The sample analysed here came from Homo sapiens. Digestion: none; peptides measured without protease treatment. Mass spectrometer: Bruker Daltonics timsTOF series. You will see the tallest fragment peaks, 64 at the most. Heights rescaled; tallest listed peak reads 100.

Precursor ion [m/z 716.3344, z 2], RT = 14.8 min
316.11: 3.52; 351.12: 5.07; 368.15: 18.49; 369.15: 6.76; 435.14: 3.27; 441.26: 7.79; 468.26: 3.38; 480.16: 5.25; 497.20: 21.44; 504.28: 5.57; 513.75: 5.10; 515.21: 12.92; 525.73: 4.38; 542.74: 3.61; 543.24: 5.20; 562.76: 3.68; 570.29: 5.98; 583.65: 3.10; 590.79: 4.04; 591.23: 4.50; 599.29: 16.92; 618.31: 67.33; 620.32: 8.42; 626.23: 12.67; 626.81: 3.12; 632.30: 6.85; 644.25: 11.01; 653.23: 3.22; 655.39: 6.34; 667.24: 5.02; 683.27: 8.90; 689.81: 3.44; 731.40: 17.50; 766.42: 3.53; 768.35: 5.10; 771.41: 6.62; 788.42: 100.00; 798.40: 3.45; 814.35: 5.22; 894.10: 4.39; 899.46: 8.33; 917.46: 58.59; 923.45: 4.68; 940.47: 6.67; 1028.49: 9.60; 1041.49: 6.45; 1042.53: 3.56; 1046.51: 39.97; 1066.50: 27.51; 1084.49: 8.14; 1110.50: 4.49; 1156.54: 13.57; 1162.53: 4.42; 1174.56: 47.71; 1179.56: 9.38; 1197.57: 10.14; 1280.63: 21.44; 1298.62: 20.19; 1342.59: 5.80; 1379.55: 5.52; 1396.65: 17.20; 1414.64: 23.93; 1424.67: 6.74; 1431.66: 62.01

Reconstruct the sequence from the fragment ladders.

The precursor has m/z 716.3344 and charge 2+, which gives a neutral mass of 1430.654 Da.

We read the y series from the C-terminus, starting from water plus a proton (19.018):
y 504.28: +485.26 = a gap that this step does not resolve
y 618.31: +114.03 = N
y 731.40: +113.09 = L/I
y 788.42: +57.02 = G
y 917.46: +129.04 = E
y 1046.51: +129.05 = E
y 1174.56: +128.05 = Q
From the last y ion up to MH+: 257.10 = possibly A + W, or E + Q (order not shown)

The b series goes from the N-terminus, and its starting value is a proton (1.007):
b 515.21: +514.20 = a gap that this step does not resolve
b 644.25: +129.04 = E
b 814.35: +170.10 = possibly A + V, or G + L/I (order not shown)
b 1084.49: +270.14 = possibly N + R (order not shown)
b 1197.57: +113.08 = L/I
b 1298.62: +101.05 = T
End of the b ladder to MH+ - H2O: 115.03 = D

b 1084.49 plus y 504.28 differs from the neutral mass plus two protons by 156.10 = R

Combined: {257.10}QEEGLNRLTD. These steps give only the mass of each gap. Each L may be isoleucine.

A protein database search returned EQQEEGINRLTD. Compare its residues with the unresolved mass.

EQ accounts for the 257.10 gap (calc. 257.101).
Its calculated mass is 1430.664 Da, and the precursor gives 1430.654.

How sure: 0.99
Assignments: y4 = 504.28, y5 = 618.31, y6 = 731.40, y7 = 788.42, y8 = 917.46, y9 = 1046.51, y10 = 1174.56, b4 = 515.21, b5 = 644.25, b7 = 814.35, b9 = 1084.49, b9++ = 542.74, b10 = 1197.57, b10++ = 599.29, b11 = 1298.62, y8-H2O = 899.46, y9-H2O = 1028.49, y10-H2O = 1156.54, b3-H2O = 368.15, b4-H2O = 497.20, b5-H2O = 626.23, b6-H2O = 683.27, b9-H2O = 1066.50, b10-H2O = 1179.56, b11-H2O = 1280.63, prec = 1431.66, internal-EEG = 316.11, internal-GINR = 441.26, b3-H2O isotope = 369.15